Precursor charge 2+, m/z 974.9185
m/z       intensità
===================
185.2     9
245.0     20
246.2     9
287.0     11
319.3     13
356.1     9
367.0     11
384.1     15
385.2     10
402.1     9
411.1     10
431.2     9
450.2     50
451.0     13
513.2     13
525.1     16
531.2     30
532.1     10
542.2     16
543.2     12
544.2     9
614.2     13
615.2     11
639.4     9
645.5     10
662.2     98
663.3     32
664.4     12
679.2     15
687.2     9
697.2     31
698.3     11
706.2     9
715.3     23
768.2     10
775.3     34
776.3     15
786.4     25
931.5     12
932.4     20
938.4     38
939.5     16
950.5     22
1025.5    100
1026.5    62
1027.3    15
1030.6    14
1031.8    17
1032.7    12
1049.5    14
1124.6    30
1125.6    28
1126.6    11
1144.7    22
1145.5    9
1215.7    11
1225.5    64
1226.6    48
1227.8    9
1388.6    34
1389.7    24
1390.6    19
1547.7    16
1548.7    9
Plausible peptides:
  DN(deam)GDGTYTVSYLPDMSGR (prob. 55%)
  DNGDGTYTVSYLPDMSGR picked at isotope +1 (prob. 25%)
Observed mass: 1947.822 Da
Peaks accounted for (top candidate): 1025.5 y9 | 662.2 y6 | 1225.5 y11 | 1026.5 y9 iso1 | 450.2 y4 | 1226.6 y11 iso1 | 938.4 y8 | 1388.6 y12 | 775.3 y7 | 663.3 y6 iso1 | 1124.6 y10 | 1389.7 y12 iso1 | 939.5 y8 iso1 | 776.3 y7 iso1 | 513.2 y9(2+) | 319.3 y3 | 451.0 y4 iso1 | 706.2 b7-H2O

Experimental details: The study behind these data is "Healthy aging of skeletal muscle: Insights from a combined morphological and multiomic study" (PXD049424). In terms of species, the sample is from Homo sapiens. Conditions of this sample: material: skeletal muscle biopsy; clinical group: healthy (no neuromuscular disorder); extract: whole tissue protein lysate, tryptic digest. Protease used: trypsin. Instrument used: Orbitrap Fusion Lumos. Fragmentation used: HCD. Fragment tolerance: 0.5 m/z.